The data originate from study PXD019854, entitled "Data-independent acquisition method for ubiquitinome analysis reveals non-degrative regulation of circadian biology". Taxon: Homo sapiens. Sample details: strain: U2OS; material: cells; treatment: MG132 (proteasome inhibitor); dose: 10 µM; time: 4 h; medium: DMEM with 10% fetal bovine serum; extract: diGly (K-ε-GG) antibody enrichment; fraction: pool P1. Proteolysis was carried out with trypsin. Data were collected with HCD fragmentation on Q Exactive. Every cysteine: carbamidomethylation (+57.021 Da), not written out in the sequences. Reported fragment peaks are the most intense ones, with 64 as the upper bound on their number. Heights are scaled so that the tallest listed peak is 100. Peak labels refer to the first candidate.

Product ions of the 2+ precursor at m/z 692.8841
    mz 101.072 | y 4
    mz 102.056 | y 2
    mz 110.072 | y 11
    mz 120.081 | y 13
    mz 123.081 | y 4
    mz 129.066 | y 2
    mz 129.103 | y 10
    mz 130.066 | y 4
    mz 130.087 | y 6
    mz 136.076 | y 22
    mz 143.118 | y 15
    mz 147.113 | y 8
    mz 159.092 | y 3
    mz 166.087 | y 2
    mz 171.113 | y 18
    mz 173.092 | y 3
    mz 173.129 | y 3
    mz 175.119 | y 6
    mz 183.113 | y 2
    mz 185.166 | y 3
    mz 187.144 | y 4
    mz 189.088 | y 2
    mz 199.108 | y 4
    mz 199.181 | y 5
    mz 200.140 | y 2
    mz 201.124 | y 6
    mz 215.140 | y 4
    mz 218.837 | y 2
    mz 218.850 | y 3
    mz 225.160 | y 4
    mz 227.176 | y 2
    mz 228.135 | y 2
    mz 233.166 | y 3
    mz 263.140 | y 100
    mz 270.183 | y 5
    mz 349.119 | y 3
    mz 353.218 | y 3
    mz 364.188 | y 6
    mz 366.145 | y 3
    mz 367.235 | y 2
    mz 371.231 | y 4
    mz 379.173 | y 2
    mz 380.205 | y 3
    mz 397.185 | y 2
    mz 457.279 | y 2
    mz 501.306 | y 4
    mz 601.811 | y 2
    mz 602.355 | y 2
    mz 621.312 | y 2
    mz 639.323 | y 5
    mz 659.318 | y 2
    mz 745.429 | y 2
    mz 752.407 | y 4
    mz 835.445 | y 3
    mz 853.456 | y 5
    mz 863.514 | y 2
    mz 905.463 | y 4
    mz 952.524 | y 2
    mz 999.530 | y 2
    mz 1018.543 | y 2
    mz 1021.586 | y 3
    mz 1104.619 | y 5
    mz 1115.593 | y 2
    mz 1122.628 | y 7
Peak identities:
y2: 263.140
b2: 171.113
a2: 143.118
immonium F: 120.081
immonium H: 110.072
b10: 1122.628
int. VT: 201.124
y3: 364.188
b3: 270.183
b10-H2O: 1104.619
int. TL-CO: 187.144
int. TP: 199.108
b4: 371.231
int. TL: 215.140
int. VT-CO: 173.129
b4-H2O: 353.218
int. K[GG]H: 380.205
b9: 1021.586
int. AT: 173.092
int. VT-H2O: 183.113
y1: 166.087
int. TLK[GG]: 457.279
y6: 659.318
int. HSAT: 397.185
b7: 863.514
y9: 1115.593
Assignment: GLVTLK[GG]HSATPF, probability 0.99
Mods: a diglycine remnant of ubiquitin on K6 | Formula: C63H101N17O18 | Precursor mass error: +1.9 ppm | Matched intensity: 61% | Order not fixed by the main ion series: G1-L2, L5-K6, S8-A9